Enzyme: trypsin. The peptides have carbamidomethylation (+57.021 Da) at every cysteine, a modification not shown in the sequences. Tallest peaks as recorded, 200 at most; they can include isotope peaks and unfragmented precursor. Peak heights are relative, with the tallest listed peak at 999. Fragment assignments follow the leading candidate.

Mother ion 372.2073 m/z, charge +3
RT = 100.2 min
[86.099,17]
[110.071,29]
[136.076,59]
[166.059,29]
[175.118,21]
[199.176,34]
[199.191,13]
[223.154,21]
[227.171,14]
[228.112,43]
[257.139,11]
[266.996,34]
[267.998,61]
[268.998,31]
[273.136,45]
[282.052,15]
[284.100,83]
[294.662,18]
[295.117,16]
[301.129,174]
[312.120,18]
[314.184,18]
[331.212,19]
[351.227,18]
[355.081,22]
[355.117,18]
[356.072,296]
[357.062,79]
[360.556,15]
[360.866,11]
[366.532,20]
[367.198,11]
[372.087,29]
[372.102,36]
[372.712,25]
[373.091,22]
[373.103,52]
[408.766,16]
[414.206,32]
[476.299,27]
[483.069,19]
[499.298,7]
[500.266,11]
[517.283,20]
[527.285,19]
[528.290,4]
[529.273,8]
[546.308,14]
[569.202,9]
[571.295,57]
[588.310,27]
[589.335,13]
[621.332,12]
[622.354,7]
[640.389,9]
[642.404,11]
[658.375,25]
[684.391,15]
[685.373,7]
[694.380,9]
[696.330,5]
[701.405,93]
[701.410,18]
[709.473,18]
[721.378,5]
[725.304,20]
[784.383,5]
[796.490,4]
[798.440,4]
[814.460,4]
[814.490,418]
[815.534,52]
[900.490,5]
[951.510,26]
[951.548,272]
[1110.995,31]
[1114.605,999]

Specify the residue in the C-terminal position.
Residue: arginine (R).

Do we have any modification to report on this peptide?
Nope.

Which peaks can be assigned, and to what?
y1 = 175.118; y2 = 331.212; y4 = 517.283; y5 = 588.310; y5²⁺ = 294.662; y6 = 701.405; y7 = 814.490; y8 = 951.548; b2 = 301.129; b3 = 414.206; b4 = 527.285; b7 = 784.383; y2-NH3 = 314.184; y4-NH3 = 500.266; y5-NH3 = 571.295; y6-NH3 = 684.391; y7-H2O = 796.490; a2 = 273.136; a4 = 499.298; prec-NH3³⁺ = 366.532; prec = 1114.605; imm. L/I = 86.099; imm. H = 110.071; imm. Y = 136.076; b4 isotope = 528.290

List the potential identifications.
YHLIAGERR, probability 0.99